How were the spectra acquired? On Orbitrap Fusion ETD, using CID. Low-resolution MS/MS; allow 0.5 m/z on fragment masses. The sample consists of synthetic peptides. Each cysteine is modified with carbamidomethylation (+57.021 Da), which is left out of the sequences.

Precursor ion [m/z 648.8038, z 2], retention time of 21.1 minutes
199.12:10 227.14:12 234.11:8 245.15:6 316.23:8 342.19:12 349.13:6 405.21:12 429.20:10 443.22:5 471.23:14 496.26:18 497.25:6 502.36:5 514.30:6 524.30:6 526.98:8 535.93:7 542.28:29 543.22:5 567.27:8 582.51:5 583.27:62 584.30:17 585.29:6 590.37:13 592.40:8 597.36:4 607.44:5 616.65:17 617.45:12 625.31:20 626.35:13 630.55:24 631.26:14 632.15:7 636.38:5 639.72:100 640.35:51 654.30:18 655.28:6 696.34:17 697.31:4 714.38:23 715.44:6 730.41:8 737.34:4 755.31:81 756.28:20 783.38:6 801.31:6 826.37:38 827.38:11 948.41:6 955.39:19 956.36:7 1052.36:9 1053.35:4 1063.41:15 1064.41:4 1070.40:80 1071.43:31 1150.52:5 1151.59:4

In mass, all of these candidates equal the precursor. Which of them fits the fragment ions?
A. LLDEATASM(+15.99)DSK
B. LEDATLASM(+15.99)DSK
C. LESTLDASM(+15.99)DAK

LLDEATASM(+15.99)DSK, option A. Matched b and y ion counts: 20 for A, 12 for B and 4 for C.

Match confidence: very strong
Marked peaks: 199.12 a2 | 227.14 b2 | 234.11 y2 | 342.19 b3 | 349.13 y3 | 443.22 a4 | 471.23 b4 | 496.26 y4 | 497.25 y4+i | 514.30 a5 | 524.30 b5-H2O | 535.93 y10^2 | 542.28 b5 | 543.22 b5+i | 583.27 y5 | 584.30 y5+i | 592.40 y11^2 | 625.31 b6-H2O | 636.38 y6-H2O | 639.72 p-H2O^2 | 654.30 y6 | 655.28 y6+i | 696.34 b7-H2O | 697.31 b7-H2O+i | 714.38 b7 | 715.44 b7+i | 737.34 y7-H2O | 755.31 y7 | 756.28 y7+i | 783.38 b8-H2O | 801.31 b8 | 826.37 y8 | 827.38 y8+i | 948.41 b9 | 955.39 y9 | 956.36 y9+i | 1052.36 y10-H2O | 1063.41 b10 | 1064.41 b10+i | 1070.40 y10 | 1071.43 y10+i | 1150.52 b11 | 1151.59 b11+i